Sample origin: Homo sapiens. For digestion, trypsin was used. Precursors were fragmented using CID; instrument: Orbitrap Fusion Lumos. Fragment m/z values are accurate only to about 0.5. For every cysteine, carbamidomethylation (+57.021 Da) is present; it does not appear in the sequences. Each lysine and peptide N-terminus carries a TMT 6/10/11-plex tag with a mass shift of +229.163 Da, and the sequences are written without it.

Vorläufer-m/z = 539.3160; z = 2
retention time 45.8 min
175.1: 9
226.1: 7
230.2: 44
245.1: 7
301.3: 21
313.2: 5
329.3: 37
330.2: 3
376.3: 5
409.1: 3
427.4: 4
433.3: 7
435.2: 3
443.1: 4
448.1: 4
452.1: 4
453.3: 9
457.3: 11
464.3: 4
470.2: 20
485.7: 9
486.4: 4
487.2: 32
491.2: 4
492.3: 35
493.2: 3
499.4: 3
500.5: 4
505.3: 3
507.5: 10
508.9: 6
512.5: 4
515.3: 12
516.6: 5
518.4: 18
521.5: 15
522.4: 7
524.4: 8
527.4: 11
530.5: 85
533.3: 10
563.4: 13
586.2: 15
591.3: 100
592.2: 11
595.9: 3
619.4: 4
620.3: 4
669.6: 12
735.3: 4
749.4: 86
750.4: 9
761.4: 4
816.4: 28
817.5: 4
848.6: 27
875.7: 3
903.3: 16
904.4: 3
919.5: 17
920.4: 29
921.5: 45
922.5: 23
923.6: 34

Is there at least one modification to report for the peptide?
None to report.

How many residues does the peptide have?
7 residues long.

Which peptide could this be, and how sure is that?
VYVPQSR, probability 95%

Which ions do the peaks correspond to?
591.3 b(3)
749.4 y(6)
530.5 parent-H2O^2
329.3 b(1)
492.3 b(2)
487.2 y(4)
816.4 b(5)
301.3 a(1)
470.2 y(4)-NH3
586.2 y(5)
563.4 a(3)
592.2 b(3) isotope
175.1 y(1)
750.4 y(6) isotope
245.1 y(2)-NH3
817.5 b(5) isotope
464.3 a(2)
493.2 b(2) isotope

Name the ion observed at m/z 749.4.
The signal at m/z 749.4 is annotated y(6): the last 6 residues (YVPQSR), charge 1+.

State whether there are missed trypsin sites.
It has none.

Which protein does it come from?
Complement factor H-related protein 3 (CFHR3, Q02985), residues 228 to 234 (other genes whose proteins hold it: 1).

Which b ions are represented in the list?
b1, b2, b3 and b5.